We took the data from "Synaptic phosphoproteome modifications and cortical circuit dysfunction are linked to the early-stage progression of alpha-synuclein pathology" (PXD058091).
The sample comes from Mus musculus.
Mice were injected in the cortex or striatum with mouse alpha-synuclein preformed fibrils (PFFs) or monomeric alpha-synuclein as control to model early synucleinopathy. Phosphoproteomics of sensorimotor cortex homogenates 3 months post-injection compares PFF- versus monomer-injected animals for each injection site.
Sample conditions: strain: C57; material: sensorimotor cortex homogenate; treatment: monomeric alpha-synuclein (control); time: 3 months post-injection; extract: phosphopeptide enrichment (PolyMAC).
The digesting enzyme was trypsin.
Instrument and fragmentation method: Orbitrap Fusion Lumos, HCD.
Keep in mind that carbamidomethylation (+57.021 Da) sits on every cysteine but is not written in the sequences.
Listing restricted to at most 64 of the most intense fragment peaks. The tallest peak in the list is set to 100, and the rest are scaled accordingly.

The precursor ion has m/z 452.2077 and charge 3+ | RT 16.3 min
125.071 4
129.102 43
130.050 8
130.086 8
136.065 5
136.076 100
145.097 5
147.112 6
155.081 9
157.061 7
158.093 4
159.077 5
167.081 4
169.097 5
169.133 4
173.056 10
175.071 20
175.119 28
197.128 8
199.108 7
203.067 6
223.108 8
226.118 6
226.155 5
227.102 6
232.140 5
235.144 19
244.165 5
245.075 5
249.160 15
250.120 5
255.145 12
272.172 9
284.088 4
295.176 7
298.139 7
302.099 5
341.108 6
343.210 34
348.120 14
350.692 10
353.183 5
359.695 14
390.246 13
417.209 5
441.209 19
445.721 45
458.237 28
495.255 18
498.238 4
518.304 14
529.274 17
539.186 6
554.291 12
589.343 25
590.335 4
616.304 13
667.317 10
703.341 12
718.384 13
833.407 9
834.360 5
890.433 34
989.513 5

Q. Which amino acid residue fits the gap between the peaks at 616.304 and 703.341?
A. Here the gap is 87.037, a match for serine (S) with its residue mass of 87.032.

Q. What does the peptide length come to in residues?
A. The peptide is 13 residues long.

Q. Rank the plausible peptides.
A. KS[Phospho]DAGISSADAPR
Estimated probability: 95%

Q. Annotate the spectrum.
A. y1-NH3+ (158.093) | y1+ (175.119) | y2-NH3+ (255.145) | y2+ (272.172) | y3+ (343.210) | b5-H3PO4+ (441.209) | y4+ (458.237) | y5+ (529.274) | b5+ (539.186) | b6-H3PO4+ (554.291) | y6+ (616.304) | y7+ (703.341)

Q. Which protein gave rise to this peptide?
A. Leucine-rich repeat and immunoglobulin-like domain-containing nogo receptor-interacting protein 1 (Lingo1, Q9D1T0), residues 595 to 607.

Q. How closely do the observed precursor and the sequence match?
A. Calculated m/z: 452.2048; error: +6.4 ppm.